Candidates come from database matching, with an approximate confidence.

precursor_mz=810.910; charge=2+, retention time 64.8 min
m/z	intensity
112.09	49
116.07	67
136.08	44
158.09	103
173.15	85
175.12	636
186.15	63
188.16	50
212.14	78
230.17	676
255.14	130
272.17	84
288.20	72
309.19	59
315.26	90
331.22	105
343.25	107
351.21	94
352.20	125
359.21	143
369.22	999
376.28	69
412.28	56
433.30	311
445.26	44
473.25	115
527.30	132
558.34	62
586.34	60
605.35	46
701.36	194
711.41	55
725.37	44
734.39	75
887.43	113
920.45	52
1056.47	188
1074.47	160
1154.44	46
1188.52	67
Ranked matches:
#1 [+229.1629]-ENLDADEGDGK[+229.1629] (99%)
PTMs: a TMT 6/10/11-plex tag on the N-terminus and a TMT 6/10/11-plex tag on K11; Formula: C61[13C]8H111N15[15N]2O27; Calculated monoisotopic mass: 1619.8044 Da; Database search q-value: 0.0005; Taxon: Homo sapiens; Neutral mass: 1619.805 Da
Annotated peaks:
112.09	49	?
116.07	67	?
136.08	44	?
158.09	103	?
173.15	85	?
175.12	636	?
186.15	63	?
188.16	50	?
212.14	78	?
230.17	676	cleaved tag
255.14	130	?
272.17	84	?
288.20	72	?
309.19	59	?
315.26	90	?
331.22	105	a1
343.25	107	?
351.21	94	?
352.20	125	?
359.21	143	b1
369.22	999	?
376.28	69	y1
412.28	56	?
433.30	311	y2
445.26	44	a2
473.25	115	b2
527.30	132	?
558.34	62	a3
586.34	60	b3
605.35	46	y4
701.36	194	b4
711.41	55	?
725.37	44	?
734.39	75	y5
887.43	113	b6
920.45	52	y7
1056.47	188	b8-NH3
1074.47	160	?
1154.44	46	?
1188.52	67	b9

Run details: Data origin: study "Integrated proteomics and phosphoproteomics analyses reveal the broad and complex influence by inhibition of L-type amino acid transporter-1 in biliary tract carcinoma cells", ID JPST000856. Derived from Homo sapiens. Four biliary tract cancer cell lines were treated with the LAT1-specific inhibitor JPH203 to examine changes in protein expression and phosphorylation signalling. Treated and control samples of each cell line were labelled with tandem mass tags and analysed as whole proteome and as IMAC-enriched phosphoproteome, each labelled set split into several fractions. Sample details: strain: KKU-055; material: biliary tract cancer cells; extract: whole proteome. Digestion of the proteins employed trypsin. The instrument used was Q Exactive.